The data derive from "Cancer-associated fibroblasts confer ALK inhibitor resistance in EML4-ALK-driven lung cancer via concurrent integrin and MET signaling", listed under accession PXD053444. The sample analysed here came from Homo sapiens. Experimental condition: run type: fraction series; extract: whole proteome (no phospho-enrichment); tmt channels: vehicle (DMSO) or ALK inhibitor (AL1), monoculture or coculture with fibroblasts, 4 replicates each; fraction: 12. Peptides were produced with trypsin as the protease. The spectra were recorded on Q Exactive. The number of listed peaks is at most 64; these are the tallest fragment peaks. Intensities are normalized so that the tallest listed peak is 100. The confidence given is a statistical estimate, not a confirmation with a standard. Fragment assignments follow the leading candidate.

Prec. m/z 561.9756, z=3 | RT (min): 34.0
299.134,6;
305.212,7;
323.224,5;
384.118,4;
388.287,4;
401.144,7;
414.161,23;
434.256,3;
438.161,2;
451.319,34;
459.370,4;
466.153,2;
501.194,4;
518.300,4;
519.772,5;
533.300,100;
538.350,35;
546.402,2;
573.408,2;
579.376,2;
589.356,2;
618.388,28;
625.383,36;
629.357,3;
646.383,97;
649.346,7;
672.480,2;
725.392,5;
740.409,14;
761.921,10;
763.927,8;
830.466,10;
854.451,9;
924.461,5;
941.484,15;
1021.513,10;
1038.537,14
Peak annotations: 299.134 [internal PSN]; 305.212 [tag ion]; 414.161 [internal PSND]; 451.319 [y1]; 501.194 [internal PSNDS]; 519.772 [y7^2]; 533.300 [b2]; 538.350 [y2]; 618.388 [a3]; 625.383 [y3]; 629.357 [b3-NH3]; 646.383 [b3]; 740.409 [y4]; 830.466 [b5]; 854.451 [y5]; 924.461 [y6-NH3]; 941.484 [y6]; 1021.513 [y7-NH3]; 1038.537 [y7]
Possible peptides:
* (+304.21)-NNLPSNDSSK(+304.21) (confidence 0.99)
Monoisotopic mass: 1682.9085 Da; Intensity explained: 86%; Bond coverage: 8 of 9; Protein: Nucleolar transcription factor 1 (UBTF, P17480); Position in protein: 36-45; Species: Homo sapiens; Neutral mass: 1682.905 Da; Order not shown by the fragments: N1-N2